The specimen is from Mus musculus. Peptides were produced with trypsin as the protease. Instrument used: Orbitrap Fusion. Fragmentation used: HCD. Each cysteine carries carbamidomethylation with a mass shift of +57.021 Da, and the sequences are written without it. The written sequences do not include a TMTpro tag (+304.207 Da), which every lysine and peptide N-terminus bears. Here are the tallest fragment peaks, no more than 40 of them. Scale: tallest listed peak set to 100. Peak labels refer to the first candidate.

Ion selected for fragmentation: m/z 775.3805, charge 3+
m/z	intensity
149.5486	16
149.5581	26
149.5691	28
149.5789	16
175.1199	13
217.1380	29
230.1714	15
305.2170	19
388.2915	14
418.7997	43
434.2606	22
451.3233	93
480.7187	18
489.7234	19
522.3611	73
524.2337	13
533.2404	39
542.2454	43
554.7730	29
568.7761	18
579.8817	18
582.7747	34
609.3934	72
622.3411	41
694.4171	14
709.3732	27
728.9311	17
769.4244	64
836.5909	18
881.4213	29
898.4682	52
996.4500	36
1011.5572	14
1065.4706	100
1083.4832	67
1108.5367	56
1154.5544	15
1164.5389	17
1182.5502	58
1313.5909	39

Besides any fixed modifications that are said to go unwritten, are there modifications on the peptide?
No.

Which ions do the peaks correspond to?
| m/z | ion |
|---|---|
| 451.3233 | y_1 +K |
| 522.3611 | y_2 +A |
| 609.3934 | y_3 +S |
| 769.4244 | y_4 +C |
| 898.4682 | y_5 +E |
| 1011.5572 | y_6 +I |
| 434.2606 | b_1 +E |
| 622.3411 | b_3 +ST |
| 709.3732 | b_4 +S |
| 881.4213 | b_6 +GD |
| 996.4500 | b_7 +D |
| 1083.4832 | b_8 +S |
| 1182.5502 | b_9 +V |
| 1313.5909 | b_10 +M |
| 1065.4706 | b_8-H2O |
| 1164.5389 | b_9-H2O |
| 1154.5544 | a_9 |
| 305.2170 | intact tag |

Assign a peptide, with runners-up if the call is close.
ESTSGDDSVMIECSAK, probability 0.99

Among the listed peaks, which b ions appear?
b1, b3, b4, b6, b7, b8, b9 and b10.

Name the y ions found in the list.
y1, y2, y3, y4, y5 and y6.